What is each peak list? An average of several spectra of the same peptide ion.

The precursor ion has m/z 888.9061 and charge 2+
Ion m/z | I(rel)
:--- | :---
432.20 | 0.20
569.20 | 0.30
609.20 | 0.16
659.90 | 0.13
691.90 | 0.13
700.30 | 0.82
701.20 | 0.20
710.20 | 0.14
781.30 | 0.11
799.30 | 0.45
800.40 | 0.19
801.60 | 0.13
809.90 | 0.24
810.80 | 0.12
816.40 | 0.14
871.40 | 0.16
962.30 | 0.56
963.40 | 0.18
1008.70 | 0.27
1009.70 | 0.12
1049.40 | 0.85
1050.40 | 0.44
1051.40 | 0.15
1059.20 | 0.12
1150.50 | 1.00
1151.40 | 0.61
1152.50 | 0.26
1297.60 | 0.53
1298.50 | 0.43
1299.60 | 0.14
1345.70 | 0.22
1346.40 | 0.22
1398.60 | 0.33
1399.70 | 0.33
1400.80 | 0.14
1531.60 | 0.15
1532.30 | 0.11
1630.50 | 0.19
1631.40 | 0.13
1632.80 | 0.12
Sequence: ASGYTFTDYAMHWVK
Estimated confidence: confident
Also possible: none found
Elemental formula: C83H113N19O23S
Theoretical neutral mass: 1775.7977 Da
Matched intensity: 64%
Cleavages seen: 11 of 14
Order not shown by the fragments: A1-S2, D8-A10
Peak annotations:
  432.20 y3
  569.20 y4
  609.20 b6-18
  700.30 y5
  701.20 y5 13C
  710.20 b7-18
  781.30 y12^2
  809.90 y13^2
  1049.40 y8
  1050.40 y8 13C
  1150.50 y9
  1151.40 y9 13C
  1297.60 y10
  1298.50 y10 13C
  1398.60 y11
  1399.70 y11 13C
  1531.60 b13
  1630.50 b14
  1631.40 b14 13C

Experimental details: organism=Rattus norvegicus. The peptide ions were fragmented by CID. Fragment tolerance: 0.5 m/z.